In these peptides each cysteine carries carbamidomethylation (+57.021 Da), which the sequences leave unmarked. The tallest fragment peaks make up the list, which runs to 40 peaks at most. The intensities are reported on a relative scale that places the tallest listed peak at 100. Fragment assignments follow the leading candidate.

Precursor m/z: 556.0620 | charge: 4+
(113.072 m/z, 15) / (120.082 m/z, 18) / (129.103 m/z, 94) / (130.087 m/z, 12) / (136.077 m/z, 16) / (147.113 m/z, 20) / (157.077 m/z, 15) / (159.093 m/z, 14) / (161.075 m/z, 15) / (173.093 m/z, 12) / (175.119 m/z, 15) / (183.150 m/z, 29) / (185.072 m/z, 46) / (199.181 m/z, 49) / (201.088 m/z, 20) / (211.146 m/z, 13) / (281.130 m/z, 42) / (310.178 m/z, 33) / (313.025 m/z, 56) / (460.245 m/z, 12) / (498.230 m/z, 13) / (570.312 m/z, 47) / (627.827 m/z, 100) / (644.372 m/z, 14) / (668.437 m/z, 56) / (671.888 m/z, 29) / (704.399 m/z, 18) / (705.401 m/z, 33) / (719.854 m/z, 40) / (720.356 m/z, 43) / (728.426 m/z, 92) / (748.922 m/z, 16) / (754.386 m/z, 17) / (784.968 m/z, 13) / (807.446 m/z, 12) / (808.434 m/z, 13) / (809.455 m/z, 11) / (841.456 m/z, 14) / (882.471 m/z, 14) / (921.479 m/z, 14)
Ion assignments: {"147.113": "y1 +K", "310.178": "y2 +Y", "754.386": "y6", "882.471": "y7 +K", "570.312": "y10 2+ +SGI", "627.827": "y11 2+ +D", "668.437": "b6", "129.103": "y1-H2O", "130.087": "y1-NH3", "136.077": "Imm-Y", "159.093": "Imm-W"}
Plausible peptides:
1) LKLIAELWDSGIKAEMLYK - 90%
Mods: none; Monoisotopic mass: 2220.2228 Da; Share of listed intensity explained: 37%; Bond coverage: 7 of 18; From protein: Histidine--tRNA ligase, mitochondrial (HARS2, P49590); Observed mass: 2220.219 Da

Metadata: The origin of the sample is Homo sapiens. Digested with trypsin. The fragments were produced by HCD.